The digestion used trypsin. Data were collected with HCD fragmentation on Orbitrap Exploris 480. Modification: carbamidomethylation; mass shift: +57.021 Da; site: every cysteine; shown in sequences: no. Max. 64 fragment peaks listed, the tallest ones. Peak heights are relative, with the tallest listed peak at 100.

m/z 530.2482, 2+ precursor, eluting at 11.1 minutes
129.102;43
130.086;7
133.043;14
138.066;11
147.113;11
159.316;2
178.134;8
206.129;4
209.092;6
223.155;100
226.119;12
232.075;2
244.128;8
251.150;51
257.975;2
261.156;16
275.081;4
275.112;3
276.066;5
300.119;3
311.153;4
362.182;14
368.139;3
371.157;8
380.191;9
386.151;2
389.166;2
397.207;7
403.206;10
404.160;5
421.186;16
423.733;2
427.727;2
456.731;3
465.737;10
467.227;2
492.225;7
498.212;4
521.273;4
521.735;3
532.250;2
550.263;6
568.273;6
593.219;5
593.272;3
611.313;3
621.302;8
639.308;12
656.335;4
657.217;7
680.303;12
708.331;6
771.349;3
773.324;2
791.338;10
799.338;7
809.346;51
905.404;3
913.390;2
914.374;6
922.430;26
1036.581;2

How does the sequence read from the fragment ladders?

Converting the precursor at m/z 530.2482 (2+) to neutral mass gives 1058.482 Da.

From the C-terminus, the y series, with water plus one proton (19.018) as its origin:
y1 147.113: +128.095 = K
y2 261.156: +114.043 = N
y3 421.186: +160.030 = C(+57.02)
y4 492.225: +71.039 = A
y5 593.272: +101.047 = T
y6 680.303: +87.031 = S
y7 809.346: +129.043 = E
y8 922.430: +113.084 = L/I
Remainder from the last y ion to MH+: 137.06 = H

Starting from a proton (1.007), the b series reads from the N-terminus:
b2 251.150: +250.143 = a gap that fits H + L/I (order open)
b3 380.191: +129.041 = E
b4 467.227: +87.036 = S
b5 568.273: +101.046 = T
b6 639.308: +71.035 = A
b7 799.338: +160.030 = C(+57.02)
b8 913.390: +114.052 = N
From the last b ion to the whole peptide (MH+ - H2O): 128.09 = K

The spectrum is assigned to HIESTACNK, calculated mass 1058.481 Da. The masses do not tell L from I, so that choice is not read from the ladders.

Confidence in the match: very strong, 99%
What each peak is: [(129.102, "y1-H2O"), (130.086, "y1-NH3"), (133.043, "imm C(cam)"), (147.113, "y1"), (223.155, "a2"), (232.075, "internal AC"), (244.128, "y2-NH3"), (251.150, "b2"), (261.156, "y2"), (275.081, "internal CN"), (311.153, "b6-H2O 2+"), (362.182, "b3-H2O"), (380.191, "b3"), (389.166, "internal ESTA"), (404.160, "y3-NH3"), (421.186, "y3"), (467.227, "b4"), (492.225, "y4"), (521.735, "prec-NH3 2+"), (550.263, "b5-H2O"), (568.273, "b5"), (593.272, "y5"), (611.313, "a6"), (621.302, "b6-H2O"), (639.308, "b6"), (680.303, "y6"), (771.349, "a7"), (791.338, "y7-H2O"), (799.338, "b7"), (809.346, "y7"), (905.404, "y8-NH3"), (913.390, "b8"), (922.430, "y8")]